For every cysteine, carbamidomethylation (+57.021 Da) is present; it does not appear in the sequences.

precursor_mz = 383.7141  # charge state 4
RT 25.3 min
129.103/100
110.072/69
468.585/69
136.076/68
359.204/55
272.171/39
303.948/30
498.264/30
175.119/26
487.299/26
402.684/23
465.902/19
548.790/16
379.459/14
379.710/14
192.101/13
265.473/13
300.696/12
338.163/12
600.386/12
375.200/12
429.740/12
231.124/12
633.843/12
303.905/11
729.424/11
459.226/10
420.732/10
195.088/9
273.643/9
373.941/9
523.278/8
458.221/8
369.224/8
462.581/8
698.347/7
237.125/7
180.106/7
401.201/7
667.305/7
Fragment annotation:
ion	m/z
immonium H	110.072
y1	175.119
y3²⁺	180.106
internal HG	195.088
y2	272.171
y5²⁺	300.696
y3	359.204
precursor-NH3⁴⁺	379.459
precursor-NH3⁴⁺ M+1	379.710
y7-H2O²⁺	420.732
y7²⁺	429.740
b8-NH3²⁺	458.221
y12³⁺	468.585
y4	487.299
y8²⁺	498.264
b9²⁺	523.278
y9²⁺	548.790
y5	600.386
y11²⁺	633.843
y6	729.424
Assignment: KHGLTHEELKSPR [0.99]
Elemental formula: C66H110N22O20; Calculated mass: 1530.8267 Da; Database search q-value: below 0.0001; Observed mass: 1530.827 Da

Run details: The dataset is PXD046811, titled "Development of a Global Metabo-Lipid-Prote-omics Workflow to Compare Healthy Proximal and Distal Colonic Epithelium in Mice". The origin of the sample is Mus musculus. Sample conditions: genotype: wild type; health: healthy. The digesting enzyme was trypsin. Precursors were fragmented using HCD; instrument: Q Exactive HF-X.